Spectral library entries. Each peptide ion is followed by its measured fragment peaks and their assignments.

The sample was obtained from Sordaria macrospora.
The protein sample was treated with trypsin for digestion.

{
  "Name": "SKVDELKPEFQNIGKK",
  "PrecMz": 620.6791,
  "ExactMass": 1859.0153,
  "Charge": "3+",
  "peaks": {"129.094": 40, "130.086": [4, "y(1)-NH3"], "147.112": [6, "y(1)"], "171.112": [2, "int(IG)"], "186.123": [6, "int(GK)"], "196.897": 3, "198.123": [6, "b(2)-H2O"], "199.108": [4, "b(2)-NH3"], "215.102": [6, "int(VD)"], "216.134": [24, "b(2)"], "227.102": [4, "int(PE)"], "227.140": 1, "242.185": [6, "int(LK)"], "245.075": [8, "int(DE)"], "256.166": 4, "280.165": 1, "297.192": [6, "b(3)-H2O"], "315.202": [9, "b(3)"], "332.229": [5, "y(3)"], "344.144": [15, "int(VDE)"], "358.161": [4, "int(DEL)"], "429.232": 3, "445.314": [2, "y(4)"], "457.229": [7, "int(VDEL)"], "530.791": [9, "y(9)^2+"], "559.265": [2, "b(5)"], "559.355": [5, "y(5)"], "585.330": 2, "594.838": [2, "y(10)^2+"], "616.275": [1, "int(PEFQN)"], "651.359": 2, "670.385": [1, "y(6)-NH3"], "672.351": [6, "b(6)"], "687.414": [3, "y(6)"], "706.894": [1, "y(12)-H2O^2+"], "715.903": [3, "y(12)^2+"], "729.351": [6, "int(PEFQNI)"], "764.904": [2, "b(13)^2+"], "773.416": [15, "y(13)^2+"], "782.455": 1, "800.445": [2, "b(7)"], "822.947": [23, "y(14)^2+"], "834.481": [11, "y(7)"], "857.449": 2, "914.468": 5, "963.515": [5, "y(8)"], "1042.562": [2, "y(9)-H2O"], "1043.540": [4, "y(9)-NH3"], "1060.577": [100, "y(9)"], "1188.668": [7, "y(10)"]}
}
Assignment confidence: 0.99

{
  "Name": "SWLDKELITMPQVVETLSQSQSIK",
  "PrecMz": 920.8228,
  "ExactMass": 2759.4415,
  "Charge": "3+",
  "peaks": {"198.119": 6, "216.098": [4, "int(SQ)"], "226.119": [80, "int(PQ)"], "229.118": [4, "int(LD)"], "246.124": [9, "a(2)"], "274.119": [21, "b(2)"], "297.191": 8, "325.186": [45, "int(PQV)"], "347.229": [18, "y(3)"], "357.159": [4, "int(MPQ)"], "424.257": [14, "int(PQVV)"], "456.225": [4, "int(MPQV)"], "458.266": [3, "y(4)-NH3"], "475.286": [8, "y(4)"], "553.297": [16, "int(PQVVE)"], "557.272": 3, "562.319": [35, "y(5)"], "599.336": 5, "628.307": 3, "629.324": 3, "636.332": 10, "654.342": [3, "int(PQVVET)"], "673.347": [6, "y(6)-NH3"], "690.381": [22, "y(6)"], "712.415": 5, "716.395": 5, "741.352": [4, "b(6)-H2O"], "749.415": 4, "759.371": [21, "b(6)"], "763.908": [3, "y(14)-NH3^2+"], "771.398": [4, "b(13)^2+"], "771.904": 8, "772.923": 4, "777.409": [100, "y(7)"], "813.434": 5, "831.424": 5, "872.454": [31, "b(7)"], "890.493": [42, "y(8)"], "944.502": 4, "955.474": 3, "956.466": 5, "973.493": 8, "974.509": [5, "y(9)-NH3"], "985.534": [52, "b(8)"], "991.544": [69, "y(9)"], "1068.566": [22, "b(9)-H2O"], "1086.578": [39, "b(9)"], "1102.566": [15, "y(10)-H2O"], "1104.538": 7, "1120.584": [89, "y(10)"], "1122.572": 3, "1182.591": 3, "1199.613": [33, "b(10)-H2O"], "1201.637": [8, "y(11)-H2O"], "1217.622": [77, "b(10)"], "1219.650": [95, "y(11)"], "1300.692": 4, "1318.728": [35, "y(12)"], "1442.724": [7, "b(12)"], "1508.793": 3, "1525.806": [11, "y(14)-H2O"], "1526.781": 5, "1542.790": 3, "1543.831": [51, "y(14)"]}
}
Assignment confidence: 0.99

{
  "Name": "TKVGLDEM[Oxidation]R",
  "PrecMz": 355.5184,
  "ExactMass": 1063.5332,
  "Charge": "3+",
  "peaks": {"75.056": 10, "84.045": [32, "imm. E-H2O"], "84.081": [39, "imm. K-NH3"], "86.097": [62, "imm. L/I"], "88.040": [14, "imm. D"], "102.055": [13, "imm. E"], "110.072": 3, "126.412": 3, "126.429": 4, "126.450": 3, "129.102": 100, "143.118": 6, "147.109": 19, "157.097": 13, "158.092": [4, "y(1)-NH3"], "174.123": 13, "179.153": 3, "185.097": 4, "195.074": 3, "196.286": 8, "196.308": 3, "197.165": 3, "210.159": 3, "212.139": [4, "b(2)-H2O"], "212.258": 3, "217.080": 4, "227.161": 6, "230.149": [13, "b(2)"], "233.605": 4, "236.167": 7, "241.129": 3, "242.184": 3, "245.076": 5, "256.166": 3, "258.156": [45, "y(2)-CH4SO"], "263.174": 6, "281.186": 29, "285.192": [4, "int(KVG)"], "298.212": 3, "311.206": [7, "b(3)-H2O"], "313.187": 11, "322.156": [24, "y(2)"], "349.230": 27, "369.185": 21, "370.278": 5, "381.249": 3, "386.243": [20, "b(4)"], "387.197": [44, "y(3)-CH4SO"], "397.278": 4, "426.268": 4, "433.183": [9, "y(3)-H2O"], "451.195": [30, "y(3)"], "461.176": 4, "471.328": 4, "484.216": 14, "485.207": 4, "502.225": [70, "y(4)-CH4SO"], "513.298": 5, "566.224": [43, "y(4)"], "654.321": 5, "672.325": 16, "736.326": [16, "y(6)"], "795.550": 7, "843.164": 4}
}
Assignment confidence: 0.99

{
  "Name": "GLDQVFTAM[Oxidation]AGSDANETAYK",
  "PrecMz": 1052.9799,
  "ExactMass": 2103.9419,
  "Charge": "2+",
  "peaks": {"147.110": [8, "y(1)"], "171.113": [17, "b(2)"], "200.139": 6, "244.093": [44, "int(DQ)"], "286.140": [27, "b(3)"], "298.140": 6, "303.166": 15, "310.177": [18, "y(2)"], "343.161": [14, "int(DQV)"], "353.218": 6, "357.176": [5, "int(LDQ)"], "381.212": [16, "y(3)"], "400.181": 4, "411.223": 4, "414.197": [32, "b(4)"], "433.211": 4, "468.245": 23, "478.229": 9, "482.262": [23, "y(4)"], "485.274": [18, "a(5)"], "495.254": [7, "b(5)-H2O"], "496.237": [16, "b(5)-NH3"], "513.266": [26, "b(5)"], "516.242": 7, "547.254": 3, "561.264": 3, "611.304": [12, "y(5)"], "615.313": 8, "632.345": 4, "660.328": [11, "b(6)"], "662.310": 4, "667.342": 4, "725.351": [15, "y(6)"], "743.365": [5, "b(7)-H2O"], "761.379": [4, "b(7)"], "796.386": [36, "y(7)"], "814.403": [5, "b(8)-H2O"], "832.411": [6, "b(8)"], "911.411": [15, "y(8)"], "953.506": 5, "998.443": [16, "y(9)"], "1037.441": [4, "y(10)-H2O"], "1055.463": [86, "y(10)"], "1056.451": 5, "1126.500": [69, "y(11)"], "1127.488": 4, "1209.541": [37, "y(12)-CH4SO"], "1273.539": [62, "y(12)"], "1274.510": 4, "1280.575": [33, "y(13)-CH4SO"], "1344.560": [57, "y(13)"], "1381.623": [48, "y(14)-CH4SO"], "1382.590": 5, "1427.572": 3, "1445.625": [80, "y(14)"], "1446.592": 11, "1510.661": 6, "1528.689": [54, "y(15)-CH4SO"], "1529.662": 8, "1574.664": [13, "y(15)-H2O"], "1592.686": [100, "y(15)"], "1593.651": 18, "1627.753": [6, "y(16)-CH4SO"], "1691.729": [13, "y(16)"]}
}
Assignment confidence: 0.99

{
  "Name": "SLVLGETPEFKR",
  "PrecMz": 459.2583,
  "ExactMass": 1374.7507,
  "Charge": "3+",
  "peaks": {"101.070": 4, "102.055": [5, "imm. E"], "110.071": 4, "120.081": [9, "imm. F"], "130.087": 8, "136.076": 4, "143.118": [9, "int(LG-CO)"], "147.113": 16, "158.092": [6, "y(1)-NH3"], "159.077": [5, "int(GE-CO)"], "169.061": [3, "int(GE-H2O)"], "169.133": 4, "171.112": [17, "int(LG)"], "173.128": [100, "a(2)"], "175.119": [52, "y(1)"], "185.165": [32, "int(LV-CO)"], "187.071": [17, "int(GE)"], "201.123": [53, "b(2)"], "213.087": 3, "213.160": [13, "int(LV)"], "246.181": 13, "254.150": 10, "255.109": 8, "255.170": 4, "257.197": 9, "272.135": 37, "282.145": [6, "int(LGE-H2O)"], "285.156": 6, "288.118": [10, "int(GET)"], "299.172": 4, "300.156": [8, "int(LGE)"], "300.192": [13, "b(3)"], "326.145": 6, "338.692": [22, "y(5)^2+"], "343.172": 11, "359.266": 5, "380.211": [4, "y(6)-H2O^2+"], "389.216": [12, "y(6)^2+"], "401.205": [3, "int(LGET)"], "410.202": 14, "424.231": 4, "425.215": 9, "441.257": 11, "442.241": 46, "444.734": [3, "y(7)-H2O^2+"], "450.283": [8, "y(3)"], "473.243": [10, "y(8)-H2O^2+"], "490.305": 17, "529.784": [5, "y(9)-H2O^2+"], "538.790": [24, "y(9)^2+"], "541.246": 7, "579.327": [7, "y(4)"], "590.316": 13, "601.336": 15, "618.364": 13, "676.377": [82, "y(5)"], "733.394": 4, "777.426": [29, "y(6)"], "906.463": [6, "y(7)"], "945.473": [5, "y(8)-H2O"], "963.489": [98, "y(8)"], "1076.566": [6, "y(9)"], "1175.641": [9, "y(10)"], "1278.689": 12}
}
Assignment confidence: 0.99